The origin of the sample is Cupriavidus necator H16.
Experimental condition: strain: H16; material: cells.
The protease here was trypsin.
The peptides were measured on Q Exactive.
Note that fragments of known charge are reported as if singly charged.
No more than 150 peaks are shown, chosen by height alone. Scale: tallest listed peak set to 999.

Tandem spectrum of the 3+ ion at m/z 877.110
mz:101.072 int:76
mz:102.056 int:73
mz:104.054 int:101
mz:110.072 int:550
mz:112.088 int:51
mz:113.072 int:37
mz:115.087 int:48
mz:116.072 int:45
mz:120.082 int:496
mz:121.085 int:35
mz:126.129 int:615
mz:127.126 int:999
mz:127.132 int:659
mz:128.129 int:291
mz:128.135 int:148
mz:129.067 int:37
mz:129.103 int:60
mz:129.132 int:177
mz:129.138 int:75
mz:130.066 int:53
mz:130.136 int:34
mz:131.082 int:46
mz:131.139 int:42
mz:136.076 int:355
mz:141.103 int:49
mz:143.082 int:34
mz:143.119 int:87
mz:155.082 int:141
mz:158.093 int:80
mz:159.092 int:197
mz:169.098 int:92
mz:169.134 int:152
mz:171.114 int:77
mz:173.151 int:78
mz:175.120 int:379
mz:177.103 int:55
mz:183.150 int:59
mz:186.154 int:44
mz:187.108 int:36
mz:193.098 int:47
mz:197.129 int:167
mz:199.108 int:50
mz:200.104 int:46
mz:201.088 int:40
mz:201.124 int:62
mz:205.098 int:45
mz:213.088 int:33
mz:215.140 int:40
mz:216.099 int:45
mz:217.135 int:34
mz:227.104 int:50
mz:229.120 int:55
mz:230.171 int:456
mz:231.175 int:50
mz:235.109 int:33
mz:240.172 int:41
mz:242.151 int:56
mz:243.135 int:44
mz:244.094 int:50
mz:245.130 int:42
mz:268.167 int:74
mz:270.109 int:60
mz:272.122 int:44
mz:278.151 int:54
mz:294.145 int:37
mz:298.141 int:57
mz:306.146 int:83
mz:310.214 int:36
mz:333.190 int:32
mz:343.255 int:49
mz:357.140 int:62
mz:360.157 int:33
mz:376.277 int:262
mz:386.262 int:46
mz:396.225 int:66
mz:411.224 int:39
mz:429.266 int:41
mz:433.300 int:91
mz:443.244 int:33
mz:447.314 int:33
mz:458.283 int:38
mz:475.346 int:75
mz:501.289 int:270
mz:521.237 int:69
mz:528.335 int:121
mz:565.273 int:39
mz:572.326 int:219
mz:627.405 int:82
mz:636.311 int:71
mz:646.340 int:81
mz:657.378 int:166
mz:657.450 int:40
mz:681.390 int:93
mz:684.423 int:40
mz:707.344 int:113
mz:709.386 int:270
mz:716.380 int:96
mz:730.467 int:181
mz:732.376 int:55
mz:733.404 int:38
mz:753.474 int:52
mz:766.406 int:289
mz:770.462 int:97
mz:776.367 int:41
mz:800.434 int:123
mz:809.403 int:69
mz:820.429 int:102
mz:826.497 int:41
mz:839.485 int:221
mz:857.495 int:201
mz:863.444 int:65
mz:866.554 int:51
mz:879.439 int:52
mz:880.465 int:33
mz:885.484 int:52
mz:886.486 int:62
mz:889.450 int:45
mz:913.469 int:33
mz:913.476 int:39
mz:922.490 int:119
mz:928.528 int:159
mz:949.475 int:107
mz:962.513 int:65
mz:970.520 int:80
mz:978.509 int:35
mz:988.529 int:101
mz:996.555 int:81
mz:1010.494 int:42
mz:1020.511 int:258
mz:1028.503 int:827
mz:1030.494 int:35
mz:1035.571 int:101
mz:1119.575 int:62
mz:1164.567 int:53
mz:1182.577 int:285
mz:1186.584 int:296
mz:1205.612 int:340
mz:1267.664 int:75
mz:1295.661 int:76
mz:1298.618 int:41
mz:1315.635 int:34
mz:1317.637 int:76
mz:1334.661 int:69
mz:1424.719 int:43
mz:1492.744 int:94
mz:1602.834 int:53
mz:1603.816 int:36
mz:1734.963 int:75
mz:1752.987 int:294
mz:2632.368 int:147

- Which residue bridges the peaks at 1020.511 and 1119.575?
  A difference of 99.064 is observed; it matches valine (V), residue mass 99.068.

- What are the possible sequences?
  (+229.16)-GVDAHGFDPGLQSVAELAAAGFDR [secure]

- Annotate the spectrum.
  tag reporter at 127.126, b8+ at 1028.503, tag reporter at 127.132, tag reporter at 126.129, Imm-H at 110.072, Imm-F at 120.082, intact tag at 230.171, y1+ at 175.120, tag reporter at 128.129, b6+ at 766.406, b10+ at 1182.577, b5+ at 709.386, b3+ at 501.289, y10+ at 1020.511, b4+ at 572.326, tag reporter at 129.132, tag reporter at 128.135, y7+ at 707.344, y9+ at 949.475, y8+ at 820.429, b13-H2O+ at 1492.744, a5+ at 681.390, y1-NH3+ at 158.093, b11+ at 1295.661, y13-NH3+ at 1317.637, Imm-Q at 101.072, a11+ at 1267.664, tag reporter at 129.138, int PGL at 268.167, Imm-E at 102.056, y6+ at 636.311, y13+ at 1334.661, int PGLQ at 396.225, y11+ at 1119.575, int DPG at 270.109, b10-H2O+ at 1164.567, a7+ at 885.484, Imm-R-NH3 at 112.088, intact tag isotope at 231.175, int AAG at 200.104, b2+ at 386.262, tag reporter at 131.139, b8-H2O+ at 1010.494, b7+ at 913.476, y5+ at 565.273, Imm-F isotope at 121.085, tag reporter at 130.136, int FDP at 360.157

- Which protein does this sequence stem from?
  D-alanine--D-alanine ligase (ddl, Q0K6M6), residues 46 to 69.

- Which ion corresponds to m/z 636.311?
  At m/z 636.311: y6+, corresponding to the last 6 residues (AAGFDR), charge 1+.